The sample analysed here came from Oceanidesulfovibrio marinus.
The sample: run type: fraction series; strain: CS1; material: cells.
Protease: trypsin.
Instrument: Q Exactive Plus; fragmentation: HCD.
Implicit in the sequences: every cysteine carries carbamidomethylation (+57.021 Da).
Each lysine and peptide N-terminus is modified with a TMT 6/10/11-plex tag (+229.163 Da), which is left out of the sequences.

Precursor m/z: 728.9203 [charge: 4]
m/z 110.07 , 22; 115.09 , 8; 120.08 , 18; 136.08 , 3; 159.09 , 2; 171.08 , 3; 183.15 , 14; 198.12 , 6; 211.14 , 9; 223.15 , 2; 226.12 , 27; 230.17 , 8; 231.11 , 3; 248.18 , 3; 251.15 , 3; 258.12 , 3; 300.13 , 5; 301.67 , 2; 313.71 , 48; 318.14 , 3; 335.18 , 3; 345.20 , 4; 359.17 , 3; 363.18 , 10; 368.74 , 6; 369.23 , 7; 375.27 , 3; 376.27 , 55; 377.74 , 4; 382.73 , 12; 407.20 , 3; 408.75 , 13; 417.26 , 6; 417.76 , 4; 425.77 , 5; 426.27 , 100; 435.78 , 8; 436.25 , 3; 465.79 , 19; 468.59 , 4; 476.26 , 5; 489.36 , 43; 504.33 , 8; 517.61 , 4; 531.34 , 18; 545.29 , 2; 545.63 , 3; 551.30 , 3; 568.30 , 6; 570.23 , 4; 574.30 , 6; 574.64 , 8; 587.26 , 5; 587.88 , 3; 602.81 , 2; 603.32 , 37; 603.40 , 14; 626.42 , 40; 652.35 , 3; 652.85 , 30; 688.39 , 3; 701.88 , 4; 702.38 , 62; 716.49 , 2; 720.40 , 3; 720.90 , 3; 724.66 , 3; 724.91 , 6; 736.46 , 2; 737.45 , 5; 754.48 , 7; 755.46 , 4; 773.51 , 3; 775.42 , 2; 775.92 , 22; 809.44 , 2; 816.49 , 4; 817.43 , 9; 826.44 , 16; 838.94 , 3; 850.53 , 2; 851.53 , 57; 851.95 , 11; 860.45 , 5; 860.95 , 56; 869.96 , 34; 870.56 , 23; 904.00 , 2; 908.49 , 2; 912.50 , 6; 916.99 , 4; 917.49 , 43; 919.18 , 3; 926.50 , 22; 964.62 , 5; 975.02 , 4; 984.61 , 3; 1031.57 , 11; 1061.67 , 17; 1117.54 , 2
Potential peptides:
- DLKDCDVVFTSLPLPQHIK (very high, 99%)
Modified residues: only the fixed ones
Error: +2.4 ppm
Matched intensity: 78%
Backbone bonds with an ion: 15 of 18
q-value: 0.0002
Organism: Oceanidesulfovibrio marinus
Measured neutral mass: 2911.652 Da
Interpreted peaks: 110.07 [imm(H)]; 120.08 [imm(F)]; 183.15 [int. LP-CO]; 198.12 [int. PQ-CO]; 211.14 [int. LP]; 223.15 [int. HI-CO]; 226.12 [int. PQ]; 230.17 [cleaved tag]; 251.15 [int. HI]; 313.71 [y3^2]; 345.20 [b1]; 363.18 [int. PQH]; 369.23 [y4-NH3^2]; 376.27 [y1]; 377.74 [y4^2]; 417.76 [y5-NH3^2]; 426.27 [y5^2]; 436.25 [int. PLPQ]; 465.79 [b4^2]; 476.26 [int. LPQH]; 489.36 [y2]; 531.34 [y7^2]; 587.88 [y8^2]; 603.32 [b6^2]; 626.42 [y3]; 652.85 [b7^2]; 702.38 [b8^2]; 724.66 [parent-NH3^4]; 724.91 [parent-NH3^4 isotope]; 736.46 [y4-H2O]; 737.45 [y4-NH3]; 754.48 [y4]; 755.46 [y11^2]; 775.92 [b9^2]; 817.43 [b10-H2O^2]; 826.44 [b10^2]; 851.53 [y5]; 860.95 [b11-H2O^2]; 869.96 [b11^2]; 917.49 [b12-H2O^2]; 926.50 [b12^2]; 964.62 [y6]; 975.02 [b13^2]; 1031.57 [b14^2]; 1061.67 [y7]